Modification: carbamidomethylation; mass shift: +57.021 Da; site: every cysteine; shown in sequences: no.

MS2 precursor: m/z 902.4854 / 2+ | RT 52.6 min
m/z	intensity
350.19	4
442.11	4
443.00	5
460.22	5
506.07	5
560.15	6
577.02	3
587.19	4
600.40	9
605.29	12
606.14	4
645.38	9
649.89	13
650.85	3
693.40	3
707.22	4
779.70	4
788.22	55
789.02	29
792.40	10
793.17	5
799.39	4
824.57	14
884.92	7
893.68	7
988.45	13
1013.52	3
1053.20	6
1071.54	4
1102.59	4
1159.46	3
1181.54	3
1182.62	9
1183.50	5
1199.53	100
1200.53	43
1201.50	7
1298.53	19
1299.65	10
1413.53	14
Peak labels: y5 645.38, y6 792.40, y8 988.45, y9 1102.59, y10 1199.53, y10^2+ 600.40, y11 1298.53, y11^2+ 649.89, y12 1413.53, y12^2+ 707.22, y14^2+ 824.57, b5 506.07, b6 605.29, b11 1159.46, y10-H2O 1181.54, y10-NH3 1182.62, b6-H2O 587.19, b8-NH3 799.39, b6 13C 606.14, y10-NH3 13C 1183.50, y10 13C 1200.53, y11 13C 1299.65
Matches:
* GVAYDVPNPVFLEQKK (confidence 99%)
Modified residues: none
Elemental formula: C84H130N20O24
Theoretical neutral mass: 1802.9567 Da
Cleavages seen: 8 of 15
Protein match: Lanosterol 14-alpha demethylase (CYP51A1, Q16850)
Location: 148-163
Protein's organism: Homo sapiens
Residues the ladder does not order: G1-V2, A3-Y4, P9-V10, L12-K16

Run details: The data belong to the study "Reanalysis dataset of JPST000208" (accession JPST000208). The sample analysed here came from Homo sapiens. The sample: material: cultured cells; health: colorectal cancer; mixed cell lines: SW480 (non-metastatic) and SW620 (metastatic). Proteins were digested with trypsin. The experiment used LTQ Orbitrap Velos as its mass spectrometer. MS2 resolution: low (0.5 m/z tolerance).